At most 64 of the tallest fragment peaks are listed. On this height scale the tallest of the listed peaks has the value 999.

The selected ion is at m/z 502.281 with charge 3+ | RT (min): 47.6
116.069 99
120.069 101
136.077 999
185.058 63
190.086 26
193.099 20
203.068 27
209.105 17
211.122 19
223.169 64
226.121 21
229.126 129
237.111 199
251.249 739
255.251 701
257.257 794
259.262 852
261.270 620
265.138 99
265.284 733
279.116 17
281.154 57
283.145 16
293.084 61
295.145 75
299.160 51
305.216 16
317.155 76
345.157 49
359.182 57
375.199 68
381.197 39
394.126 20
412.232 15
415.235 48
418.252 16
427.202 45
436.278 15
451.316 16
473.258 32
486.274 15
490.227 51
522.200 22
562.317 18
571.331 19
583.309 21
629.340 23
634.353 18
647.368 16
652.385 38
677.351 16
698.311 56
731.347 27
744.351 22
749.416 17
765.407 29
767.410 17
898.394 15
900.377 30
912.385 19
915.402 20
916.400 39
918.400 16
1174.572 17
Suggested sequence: [TMTpro]-YDDAERK[TMTpro], 80%; or anything else, 20%
Observed mass: 1503.821 Da
Peak annotations: imm. Y (136.08), b2+ (583.31), y1+ (451.32), tag ion (305.22), b5+ (898.39)

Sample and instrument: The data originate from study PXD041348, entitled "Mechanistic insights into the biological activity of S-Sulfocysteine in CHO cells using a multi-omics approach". The sample analysed here came from Cricetulus griseus. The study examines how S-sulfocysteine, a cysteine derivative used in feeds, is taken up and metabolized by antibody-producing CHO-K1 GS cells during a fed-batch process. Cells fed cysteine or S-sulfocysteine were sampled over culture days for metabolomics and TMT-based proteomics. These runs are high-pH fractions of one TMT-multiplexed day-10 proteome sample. Conditions of this sample: run type: fraction series; strain: CHO-K1 GS; material: cells; extract: tryptic peptides, high pH reversed-phase fraction; fraction: fraction 1. enzyme=trypsin. Instrument used: timsTOF Pro.